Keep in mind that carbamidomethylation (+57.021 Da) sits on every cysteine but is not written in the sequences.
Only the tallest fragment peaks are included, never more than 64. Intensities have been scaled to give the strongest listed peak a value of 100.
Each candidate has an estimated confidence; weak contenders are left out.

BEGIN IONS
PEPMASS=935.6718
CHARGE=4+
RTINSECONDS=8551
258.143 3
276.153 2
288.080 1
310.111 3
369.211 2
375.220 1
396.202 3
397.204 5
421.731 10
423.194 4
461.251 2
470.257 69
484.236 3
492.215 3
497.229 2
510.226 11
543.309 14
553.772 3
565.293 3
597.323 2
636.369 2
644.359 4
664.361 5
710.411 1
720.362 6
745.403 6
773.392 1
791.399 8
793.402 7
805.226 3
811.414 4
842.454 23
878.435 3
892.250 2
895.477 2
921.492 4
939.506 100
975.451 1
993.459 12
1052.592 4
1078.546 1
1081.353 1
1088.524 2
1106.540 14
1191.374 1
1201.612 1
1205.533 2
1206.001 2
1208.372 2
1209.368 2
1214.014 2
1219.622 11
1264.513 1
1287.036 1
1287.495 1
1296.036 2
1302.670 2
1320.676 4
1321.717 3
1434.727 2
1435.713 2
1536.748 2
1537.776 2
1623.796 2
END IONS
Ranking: {"GHDLSPLASDILTNTS(+79.97)GSM(+15.99)DEGDDYLPPTTPAVEK": "uncertain", "GHDLSPLASDILTNTSGS(+79.97)M(+15.99)DEGDDYLPPTTPAVEK": "outside chance", "GHDLSPLASDILTNT(+79.97)SGSM(+15.99)DEGDDYLPPTTPAVEK": "outside chance"}
Same sequence; the site is what is uncertain.
Organism: Rattus norvegicus
Labelled peaks (top candidate): y2-H2O (258.143), y2 (276.153), internal GDD (288.080), b3 (310.111), internal SPLA (369.211), y3 (375.220), b8^2 (396.202), internal PPTT (397.204), y8^2 (421.731), b4 (423.194), y9-H2O^2 (461.251), y9^2 (470.257), internal PLASD (484.236), b5-H2O (492.215), b10^2 (497.229), b5 (510.226), y5 (543.309), b11^2 (553.772), internal PPTTPA (565.293), internal PLASDI (597.323), y6 (644.359), b7 (720.362), y7 (745.403), b8-H2O (773.392), b8 (791.399), y8 (842.454), b9 (878.435), y9-H2O (921.492), y9 (939.506), b10-H2O (975.451), b10 (993.459), y10 (1052.592), a11 (1078.546), b11-H2O (1088.524), b11 (1106.540), b12-H2O (1201.612), b24-H3PO4^2 (1214.014), b12 (1219.622), b13 (1320.676)

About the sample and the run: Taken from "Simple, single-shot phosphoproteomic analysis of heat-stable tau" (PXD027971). Organisms in this study: Macaca mulatta and Rattus norvegicus. Proteins were digested with trypsin. These spectra were measured on Q Exactive.